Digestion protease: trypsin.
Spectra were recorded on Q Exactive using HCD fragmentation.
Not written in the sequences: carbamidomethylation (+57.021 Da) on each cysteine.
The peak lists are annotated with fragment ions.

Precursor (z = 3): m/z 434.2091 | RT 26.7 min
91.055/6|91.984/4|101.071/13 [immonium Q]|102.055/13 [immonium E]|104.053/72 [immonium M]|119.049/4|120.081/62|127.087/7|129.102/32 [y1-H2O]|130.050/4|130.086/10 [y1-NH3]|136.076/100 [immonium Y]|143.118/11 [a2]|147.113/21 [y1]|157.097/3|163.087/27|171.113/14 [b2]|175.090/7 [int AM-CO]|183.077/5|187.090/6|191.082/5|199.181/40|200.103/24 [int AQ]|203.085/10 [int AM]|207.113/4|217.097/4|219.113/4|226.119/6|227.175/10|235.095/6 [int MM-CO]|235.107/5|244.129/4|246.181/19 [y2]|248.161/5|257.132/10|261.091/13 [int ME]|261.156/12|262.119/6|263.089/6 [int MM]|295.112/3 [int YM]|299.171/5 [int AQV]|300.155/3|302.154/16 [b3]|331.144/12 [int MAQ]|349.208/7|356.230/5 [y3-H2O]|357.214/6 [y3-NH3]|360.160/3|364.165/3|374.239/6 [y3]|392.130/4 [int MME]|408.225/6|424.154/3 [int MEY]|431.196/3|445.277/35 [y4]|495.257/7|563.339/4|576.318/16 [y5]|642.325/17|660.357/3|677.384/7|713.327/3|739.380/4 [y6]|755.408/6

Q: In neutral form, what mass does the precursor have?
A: A neutral mass of 1299.605 Da follows from (m/z − 1.00728) × 3.

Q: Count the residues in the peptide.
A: Residues: 11.

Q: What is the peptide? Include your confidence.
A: VAMMEYMAQVK
P(correct): 99%